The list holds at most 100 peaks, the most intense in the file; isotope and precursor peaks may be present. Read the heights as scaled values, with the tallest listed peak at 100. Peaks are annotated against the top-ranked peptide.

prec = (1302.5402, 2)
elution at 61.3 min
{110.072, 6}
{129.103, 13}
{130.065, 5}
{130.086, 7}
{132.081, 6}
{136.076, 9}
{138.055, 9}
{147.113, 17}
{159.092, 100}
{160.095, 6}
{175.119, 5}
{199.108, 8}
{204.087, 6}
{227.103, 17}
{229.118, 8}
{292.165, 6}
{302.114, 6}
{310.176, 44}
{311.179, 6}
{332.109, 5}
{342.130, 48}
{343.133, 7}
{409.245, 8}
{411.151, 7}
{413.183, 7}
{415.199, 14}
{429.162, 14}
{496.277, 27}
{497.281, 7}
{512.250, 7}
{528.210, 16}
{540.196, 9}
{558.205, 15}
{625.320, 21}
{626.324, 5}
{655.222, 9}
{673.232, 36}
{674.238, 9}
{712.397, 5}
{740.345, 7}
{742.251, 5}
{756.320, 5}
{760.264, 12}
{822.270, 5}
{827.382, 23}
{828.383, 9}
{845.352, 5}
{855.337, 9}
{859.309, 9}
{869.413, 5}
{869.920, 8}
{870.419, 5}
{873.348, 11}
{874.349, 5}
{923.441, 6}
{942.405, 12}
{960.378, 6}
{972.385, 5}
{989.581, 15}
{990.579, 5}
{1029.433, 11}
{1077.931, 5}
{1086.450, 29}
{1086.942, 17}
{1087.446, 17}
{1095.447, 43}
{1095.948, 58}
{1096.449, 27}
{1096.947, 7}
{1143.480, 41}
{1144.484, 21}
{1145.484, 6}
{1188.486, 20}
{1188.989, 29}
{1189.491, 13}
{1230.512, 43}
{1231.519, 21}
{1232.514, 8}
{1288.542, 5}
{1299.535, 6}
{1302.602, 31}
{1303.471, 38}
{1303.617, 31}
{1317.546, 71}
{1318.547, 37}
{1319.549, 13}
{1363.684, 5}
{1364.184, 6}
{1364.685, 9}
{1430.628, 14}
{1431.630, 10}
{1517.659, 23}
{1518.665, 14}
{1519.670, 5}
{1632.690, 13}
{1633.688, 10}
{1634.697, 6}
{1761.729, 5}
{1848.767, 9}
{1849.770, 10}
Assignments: y1 +K at 147.11, y2 +Y at 310.18, y3 +V at 409.25, y4 +S at 496.28, y5 +E at 625.32, y6 +D at 740.35, y7 +S at 827.38, y8 +D at 942.41, y9 +S at 1029.43, y10 +G at 1086.45, y11 +G at 1143.48, y12 +S at 1230.51, y13 +S at 1317.55, y14 +L at 1430.63, y15 +S at 1517.66, y16 +D at 1632.69, y17 +E at 1761.73, y18 +S at 1848.77, y21^2 +PED at 1095.45, y22^2 +W at 1188.49, b2 +LD at 229.12, b3 +W at 415.20, b4 +P at 512.25, b6 +ED at 756.32, y1-18 at 129.10, y1-17 at 130.09, y2-18 at 292.17, y13-18 at 1299.54, PE-28 internal at 199.11, PE internal at 227.10, DW internal at 302.11, EDS internal at 332.11, PED internal at 342.13, WPE internal at 413.18, PEDS internal at 429.16, DWPE internal at 528.21, PEDSE internal at 558.21, PEDSED internal at 673.23, imm Y at 136.08, imm W at 159.09, imm W 13C at 160.10, y2 13C at 311.18, PED internal 13C at 343.13, y4 13C at 497.28, y5 13C at 626.32, PEDSED internal 13C at 674.24, y7 13C at 828.38, y10 13C at 1087.45, y21^2 13C at 1095.95, y21^2 13C2 at 1096.45, y21^2 13C3 at 1096.95, y11 13C at 1144.48, y11 13C2 at 1145.48, y22^2 13C at 1188.99, y22^2 13C2 at 1189.49, y12 13C at 1231.52, y12 13C2 at 1232.51, y13 13C at 1318.55, y13 13C2 at 1319.55, y14 13C at 1431.63, y15 13C at 1518.67, y15 13C2 at 1519.67, y16 13C at 1633.69, y16 13C2 at 1634.70, y18 13C at 1849.77
Peptide matches:
* LDWPEDSEDSLSSGGSDSDESVYK | 0.99
Elemental formula: C108H158N26O49
Theoretical neutral mass: 2603.0671 Da
Source protein: GTP-binding protein RAD (RRAD, P55042)
Protein's organism: Homo sapiens

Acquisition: Sample species: Homo sapiens. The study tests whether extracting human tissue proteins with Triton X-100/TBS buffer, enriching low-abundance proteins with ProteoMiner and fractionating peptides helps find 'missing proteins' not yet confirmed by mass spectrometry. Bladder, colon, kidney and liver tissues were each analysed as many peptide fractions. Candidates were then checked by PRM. Conditions of this sample: material: kidney tissue; method: LC-MS/MS, Q Exactive HF. enzyme=trypsin. The fragmentation method was HCD.